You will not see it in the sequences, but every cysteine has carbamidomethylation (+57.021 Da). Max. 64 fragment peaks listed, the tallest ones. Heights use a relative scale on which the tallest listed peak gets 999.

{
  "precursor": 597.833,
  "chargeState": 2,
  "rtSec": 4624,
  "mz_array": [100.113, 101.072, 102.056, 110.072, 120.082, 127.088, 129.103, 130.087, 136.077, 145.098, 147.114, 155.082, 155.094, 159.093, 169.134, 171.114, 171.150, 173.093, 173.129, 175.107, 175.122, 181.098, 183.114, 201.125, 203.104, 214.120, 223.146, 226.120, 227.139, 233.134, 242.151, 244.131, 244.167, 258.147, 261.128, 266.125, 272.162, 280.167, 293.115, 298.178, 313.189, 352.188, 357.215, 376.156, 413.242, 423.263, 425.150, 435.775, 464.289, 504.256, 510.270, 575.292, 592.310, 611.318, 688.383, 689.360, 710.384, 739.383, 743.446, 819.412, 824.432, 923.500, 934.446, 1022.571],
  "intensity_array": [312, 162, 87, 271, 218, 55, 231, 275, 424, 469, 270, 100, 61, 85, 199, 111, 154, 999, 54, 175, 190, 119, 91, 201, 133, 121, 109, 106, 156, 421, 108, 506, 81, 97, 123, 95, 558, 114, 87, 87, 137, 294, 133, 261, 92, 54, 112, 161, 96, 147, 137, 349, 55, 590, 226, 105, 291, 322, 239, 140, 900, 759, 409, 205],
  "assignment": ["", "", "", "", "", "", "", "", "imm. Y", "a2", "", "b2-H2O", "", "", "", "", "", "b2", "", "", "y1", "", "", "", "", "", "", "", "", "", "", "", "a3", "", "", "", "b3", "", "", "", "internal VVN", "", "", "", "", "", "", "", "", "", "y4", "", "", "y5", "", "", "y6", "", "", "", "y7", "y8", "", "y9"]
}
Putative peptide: TAVVNVTYATR (99%)
Molecular formula: C52H87N15O17; Theoretical neutral mass: 1193.6404 Da; Explained intensity: 40%; Protein match: Insulin-like growth factor 2 mRNA-binding protein 2 (IGF2BP2, Q9Y6M1); Observed mass: 1193.651 Da

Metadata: Species sampled: Homo sapiens. Spectra were acquired by HCD fragmentation.